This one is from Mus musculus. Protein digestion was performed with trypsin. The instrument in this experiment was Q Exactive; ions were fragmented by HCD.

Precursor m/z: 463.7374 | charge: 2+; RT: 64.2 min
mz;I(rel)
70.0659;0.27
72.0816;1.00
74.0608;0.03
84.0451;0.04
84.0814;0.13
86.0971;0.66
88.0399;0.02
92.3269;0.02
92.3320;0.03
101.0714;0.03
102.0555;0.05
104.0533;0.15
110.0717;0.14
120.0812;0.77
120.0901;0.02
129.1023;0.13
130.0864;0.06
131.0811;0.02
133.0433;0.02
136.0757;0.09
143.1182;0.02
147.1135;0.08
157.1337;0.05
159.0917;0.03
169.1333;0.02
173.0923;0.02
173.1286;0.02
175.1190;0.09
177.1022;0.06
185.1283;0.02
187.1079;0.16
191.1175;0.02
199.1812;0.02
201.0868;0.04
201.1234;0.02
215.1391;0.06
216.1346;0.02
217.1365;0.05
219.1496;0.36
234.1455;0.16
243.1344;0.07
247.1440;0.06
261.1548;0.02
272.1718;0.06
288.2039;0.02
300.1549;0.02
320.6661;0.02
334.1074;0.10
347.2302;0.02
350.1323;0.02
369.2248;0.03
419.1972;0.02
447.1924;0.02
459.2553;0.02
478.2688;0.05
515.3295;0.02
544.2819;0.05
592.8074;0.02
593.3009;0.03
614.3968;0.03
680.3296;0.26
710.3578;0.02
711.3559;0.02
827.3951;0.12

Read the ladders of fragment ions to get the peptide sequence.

The precursor's neutral mass is 925.460 Da, given m/z 463.7374 and charge 2+.

y-ion ladder, read starting at the C-terminus, from H2O plus a proton (19.018):
y1 147.1135: +128.0957 = K
y2 234.1455: +87.0320 = S
y3 347.2302: +113.0847 = L/I
y4 478.2688: +131.0386 = M
y5 593.3009: +115.0321 = D
y6 680.3296: +87.0287 = S
y7 827.3951: +147.0655 = F
What is left from the last y ion to MH+: 99.07 = V

For the matched peptide, VFSDMISK, the calculated mass is 925.458 Da. The masses do not tell L from I, so that choice is not read from the ladders.

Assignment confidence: firm
Matched peaks: 72.0816 = Imm-V, 120.0812 = Imm-F, 86.0971 = Imm-L/I, 219.1496 = a2, 680.3296 = y6, 234.1455 = y2, 104.0533 = Imm-M, 84.0814 = Imm-K-NH3, 129.1023 = y1-H2O, 827.3951 = y7, 334.1074 = internal SDM, 147.1135 = y1, 130.0864 = y1-NH3, 247.1440 = b2, 478.2688 = y4, 593.3009 = y5, 216.1346 = y2-H2O, 347.2302 = y3, 88.0399 = Imm-D, 201.1234 = internal IS, 173.1286 = internal IS-CO, 447.1924 = internal SDMI